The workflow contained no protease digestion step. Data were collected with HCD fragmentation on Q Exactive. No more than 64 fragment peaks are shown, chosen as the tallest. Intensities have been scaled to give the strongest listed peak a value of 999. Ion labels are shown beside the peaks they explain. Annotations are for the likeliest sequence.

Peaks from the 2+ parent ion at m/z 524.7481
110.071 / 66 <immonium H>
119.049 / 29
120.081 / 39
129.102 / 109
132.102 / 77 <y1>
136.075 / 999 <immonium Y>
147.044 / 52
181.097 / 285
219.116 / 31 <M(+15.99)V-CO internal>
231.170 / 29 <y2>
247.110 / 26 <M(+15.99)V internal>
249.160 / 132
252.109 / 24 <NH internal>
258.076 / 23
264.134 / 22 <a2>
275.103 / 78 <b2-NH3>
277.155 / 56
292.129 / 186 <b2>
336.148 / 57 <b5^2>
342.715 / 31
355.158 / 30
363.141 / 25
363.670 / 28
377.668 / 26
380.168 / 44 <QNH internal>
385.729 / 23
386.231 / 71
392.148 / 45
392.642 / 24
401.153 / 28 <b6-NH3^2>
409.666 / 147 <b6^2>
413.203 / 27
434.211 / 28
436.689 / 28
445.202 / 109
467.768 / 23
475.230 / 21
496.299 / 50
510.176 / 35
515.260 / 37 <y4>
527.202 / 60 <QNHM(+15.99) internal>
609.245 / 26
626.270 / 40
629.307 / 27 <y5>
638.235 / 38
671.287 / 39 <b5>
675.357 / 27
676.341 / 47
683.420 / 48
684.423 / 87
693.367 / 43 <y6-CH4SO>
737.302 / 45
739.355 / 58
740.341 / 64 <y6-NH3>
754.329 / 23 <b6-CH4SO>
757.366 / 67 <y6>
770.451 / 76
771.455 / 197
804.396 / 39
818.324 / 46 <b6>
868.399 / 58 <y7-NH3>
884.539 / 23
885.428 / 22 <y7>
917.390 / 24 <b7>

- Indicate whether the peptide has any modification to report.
  Yes. On the peptide: oxidation on M6.

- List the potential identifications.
    YQQNHM(+15.99)VL [very high]

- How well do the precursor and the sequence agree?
  Using the theoretical m/z of 524.7477, one obtains an error of +0.8 ppm.

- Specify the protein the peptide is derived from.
  Zinc finger protein Aiolos (IKZF3, Q9UKT9), residues 401 to 408.

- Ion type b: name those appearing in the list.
  b2, b5, b6 and b7.

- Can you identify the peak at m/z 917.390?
  The identity of the m/z 917.390 peak is b7: the first 7 residues (YQQNHMV), charge 1+.